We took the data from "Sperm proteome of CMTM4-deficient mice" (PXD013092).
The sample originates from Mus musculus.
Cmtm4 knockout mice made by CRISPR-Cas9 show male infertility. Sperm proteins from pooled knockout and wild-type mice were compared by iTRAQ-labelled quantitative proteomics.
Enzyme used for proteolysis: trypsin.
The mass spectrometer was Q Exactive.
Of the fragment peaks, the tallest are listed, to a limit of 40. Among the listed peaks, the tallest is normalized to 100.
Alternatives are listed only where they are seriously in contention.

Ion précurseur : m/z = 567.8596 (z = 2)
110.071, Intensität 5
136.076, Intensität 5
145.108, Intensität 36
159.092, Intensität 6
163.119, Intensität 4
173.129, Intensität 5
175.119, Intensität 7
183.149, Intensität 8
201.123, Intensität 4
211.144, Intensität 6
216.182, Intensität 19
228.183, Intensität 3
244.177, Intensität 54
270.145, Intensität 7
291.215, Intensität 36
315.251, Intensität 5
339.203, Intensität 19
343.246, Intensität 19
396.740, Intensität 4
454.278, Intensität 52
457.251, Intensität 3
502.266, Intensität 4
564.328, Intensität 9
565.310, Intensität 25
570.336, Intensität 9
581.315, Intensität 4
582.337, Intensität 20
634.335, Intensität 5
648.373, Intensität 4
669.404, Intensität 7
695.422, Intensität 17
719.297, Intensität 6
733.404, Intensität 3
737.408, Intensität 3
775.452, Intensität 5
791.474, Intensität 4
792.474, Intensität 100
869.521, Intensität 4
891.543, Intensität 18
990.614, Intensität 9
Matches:
1. [iTRAQ4plex]-VVPLQYK[iTRAQ4plex]: 99%
Mods: an iTRAQ 4-plex tag on the N-terminus and an iTRAQ 4-plex tag on K7
Chemical formula: C49[13C]6H91N11[15N]2O12
Monoisotopic mass: 1133.7052 Da
Precursor mass error: -0.5 ppm
Matched intensity: 82%
Bonds covered: 6 of 6
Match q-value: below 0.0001
Species: Mus musculus
Measured neutral mass: 1133.705 Da
Assignments: immonium Y at 136.076, whole tag at 145.108, internal PL-CO at 183.149, internal PL at 211.144, a1 at 216.182, b1 at 244.177, y1 at 291.215, a2 at 315.251, internal PLQ at 339.203, b2 at 343.246, y5 2+ at 396.740, y2 at 454.278, internal PLQY at 502.266, y3-H2O at 564.328, y3-NH3 at 565.310, y3 at 582.337, y4 at 695.422, y5-NH3 at 775.452, y5 at 792.474, y6 at 891.543